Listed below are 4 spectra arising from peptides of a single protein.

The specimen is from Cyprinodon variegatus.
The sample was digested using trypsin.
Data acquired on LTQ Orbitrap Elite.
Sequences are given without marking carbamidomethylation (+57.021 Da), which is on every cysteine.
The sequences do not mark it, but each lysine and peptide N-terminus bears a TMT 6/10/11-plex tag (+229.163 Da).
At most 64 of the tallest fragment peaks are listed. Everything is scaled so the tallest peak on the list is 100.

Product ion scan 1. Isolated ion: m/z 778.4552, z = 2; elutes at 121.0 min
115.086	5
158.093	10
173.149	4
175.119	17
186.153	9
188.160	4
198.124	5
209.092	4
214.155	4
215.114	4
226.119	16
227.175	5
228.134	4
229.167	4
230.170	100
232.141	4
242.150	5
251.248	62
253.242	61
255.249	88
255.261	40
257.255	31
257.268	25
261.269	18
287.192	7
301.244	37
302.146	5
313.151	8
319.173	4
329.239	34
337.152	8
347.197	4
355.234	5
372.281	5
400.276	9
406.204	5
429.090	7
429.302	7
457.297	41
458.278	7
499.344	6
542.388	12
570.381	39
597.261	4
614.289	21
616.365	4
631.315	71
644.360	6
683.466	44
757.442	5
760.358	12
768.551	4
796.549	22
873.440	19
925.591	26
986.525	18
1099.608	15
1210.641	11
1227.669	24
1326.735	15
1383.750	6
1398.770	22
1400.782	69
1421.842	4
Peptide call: VQLLLEPQSSGR, very high, 99%
Ion assignments:
158.093	y1-NH3
175.119	y1
198.124	internal PQ-CO
214.155	internal QL-CO
215.114	y2-NH3
226.119	internal PQ
227.175	internal LL
230.170	tag ion
232.141	y2
242.150	internal QL
301.244	a1
302.146	y3-NH3
313.151	internal PQS
319.173	y3
329.239	b1
355.234	internal QLL
406.204	y4
429.302	a2
457.297	b2
542.388	a3
570.381	b3
614.289	y6-NH3
631.315	y6
683.466	b4
760.358	y7
768.551	a5
796.549	b5
873.440	y8
925.591	b6
986.525	y9
1099.608	y10
1210.641	y11-NH3
1227.669	y11

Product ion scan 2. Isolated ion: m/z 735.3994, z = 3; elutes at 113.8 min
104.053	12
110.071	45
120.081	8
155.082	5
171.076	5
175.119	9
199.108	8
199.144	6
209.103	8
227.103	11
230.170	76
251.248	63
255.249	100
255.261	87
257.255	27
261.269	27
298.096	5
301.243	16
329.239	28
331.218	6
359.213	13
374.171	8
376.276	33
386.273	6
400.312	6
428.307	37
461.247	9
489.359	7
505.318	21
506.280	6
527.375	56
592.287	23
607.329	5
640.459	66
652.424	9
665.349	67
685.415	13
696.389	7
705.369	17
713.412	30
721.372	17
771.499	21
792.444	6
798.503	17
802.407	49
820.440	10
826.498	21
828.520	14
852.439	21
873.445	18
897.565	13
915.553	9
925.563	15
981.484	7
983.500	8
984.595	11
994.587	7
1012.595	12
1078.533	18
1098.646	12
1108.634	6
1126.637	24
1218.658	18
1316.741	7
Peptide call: VVVLMGSTSDIAHCEK, very high, 99%
Ion assignments:
104.053	Imm-M
110.071	Imm-H
230.170	tag ion
301.243	a1
329.239	b1
376.276	y1
400.312	a2
428.307	b2
505.318	y2
527.375	b3
640.459	b4
665.349	y3
771.499	b5
802.407	y4
828.520	b6
873.445	y5
915.553	b7
1218.658	b10

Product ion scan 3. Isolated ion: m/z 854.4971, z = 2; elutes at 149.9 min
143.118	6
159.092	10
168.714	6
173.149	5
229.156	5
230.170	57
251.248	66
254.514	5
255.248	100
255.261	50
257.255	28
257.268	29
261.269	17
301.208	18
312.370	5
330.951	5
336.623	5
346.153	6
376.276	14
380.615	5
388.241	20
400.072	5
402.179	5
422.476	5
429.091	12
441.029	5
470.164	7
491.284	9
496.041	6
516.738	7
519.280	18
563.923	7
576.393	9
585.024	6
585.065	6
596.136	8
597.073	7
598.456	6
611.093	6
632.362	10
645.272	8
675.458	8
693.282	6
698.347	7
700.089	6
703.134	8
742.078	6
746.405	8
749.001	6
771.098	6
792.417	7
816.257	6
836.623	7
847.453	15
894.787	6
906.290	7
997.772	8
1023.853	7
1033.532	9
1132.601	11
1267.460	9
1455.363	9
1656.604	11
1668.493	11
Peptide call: ASMLNTWVSLK, very high, 99%
Ion assignments:
159.092	Imm-W
230.170	tag ion
301.208	b1
376.276	y1
388.241	b2
402.179	internal NTW
491.284	a3
519.280	b3
576.393	y3
632.362	b4
675.458	y4
746.405	b5
847.453	b6
1033.532	b7
1132.601	b8

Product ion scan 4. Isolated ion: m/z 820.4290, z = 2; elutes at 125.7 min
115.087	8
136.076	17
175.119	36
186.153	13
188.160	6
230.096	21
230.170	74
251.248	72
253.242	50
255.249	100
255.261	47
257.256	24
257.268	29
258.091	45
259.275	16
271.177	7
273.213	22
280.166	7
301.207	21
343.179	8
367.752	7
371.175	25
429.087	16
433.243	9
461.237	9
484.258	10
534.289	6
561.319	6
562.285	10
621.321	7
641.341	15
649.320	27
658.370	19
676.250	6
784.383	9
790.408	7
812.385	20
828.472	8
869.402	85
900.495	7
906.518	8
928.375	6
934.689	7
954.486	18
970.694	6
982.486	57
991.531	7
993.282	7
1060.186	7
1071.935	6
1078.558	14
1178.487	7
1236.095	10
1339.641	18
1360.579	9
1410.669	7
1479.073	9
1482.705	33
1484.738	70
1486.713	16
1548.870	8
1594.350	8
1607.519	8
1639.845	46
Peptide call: ACTSYGLPCILR, very high, 99%
Ion assignments:
136.076	Imm-Y
175.119	y1
230.170	tag ion
271.177	y2-NH3
273.213	a1
301.207	b1
371.175	internal LPC
433.243	a2
461.237	b2
484.258	internal LPCI
534.289	a3
561.319	y4
562.285	b3
621.321	a4
641.341	y5-NH3
649.320	b4
658.370	y5
784.383	a5
812.385	b5
828.472	y7
869.402	b6
954.486	a7
982.486	b7
991.531	y8
1078.558	y9
1339.641	y11
1639.845	precursor

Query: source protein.
PurE domain-containing protein (A0A3Q2CUQ0).

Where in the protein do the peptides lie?
VQLLLEPQSSGR (858-869), VVVLMGSTSDIAHCEK (870-885), ACTSYGLPCILR (889-900), ASMLNTWVSLK (1006-1016).

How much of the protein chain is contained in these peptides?
5% of the protein: 51 of 1027 residues.